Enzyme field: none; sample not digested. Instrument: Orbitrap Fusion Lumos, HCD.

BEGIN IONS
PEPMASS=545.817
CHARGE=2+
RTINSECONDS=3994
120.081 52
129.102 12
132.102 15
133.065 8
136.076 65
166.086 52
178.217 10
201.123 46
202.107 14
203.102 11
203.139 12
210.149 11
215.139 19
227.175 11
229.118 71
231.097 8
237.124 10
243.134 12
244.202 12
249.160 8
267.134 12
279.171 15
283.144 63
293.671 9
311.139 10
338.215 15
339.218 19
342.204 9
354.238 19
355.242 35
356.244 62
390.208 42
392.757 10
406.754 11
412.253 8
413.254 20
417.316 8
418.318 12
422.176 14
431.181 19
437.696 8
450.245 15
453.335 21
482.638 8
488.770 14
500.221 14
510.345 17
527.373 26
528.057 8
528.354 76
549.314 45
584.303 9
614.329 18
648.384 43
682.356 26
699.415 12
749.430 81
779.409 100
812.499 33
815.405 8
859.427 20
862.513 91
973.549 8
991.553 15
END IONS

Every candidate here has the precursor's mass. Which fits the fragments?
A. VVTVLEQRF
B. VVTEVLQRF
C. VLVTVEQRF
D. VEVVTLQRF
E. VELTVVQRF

Select E (VELTVVQRF). Compare the matched b and y ions: 3 for A, 3 for B, 5 for C, 5 for D and 9 for E.

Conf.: 0.99
Interpreted peaks:
166.086  y1
450.245  y3
549.314  y4
648.384  y5
749.430  y6
862.513  y7
991.553  y8
229.118  b2
342.204  b3
973.549  y8-18
201.123  a2
120.081  F immonium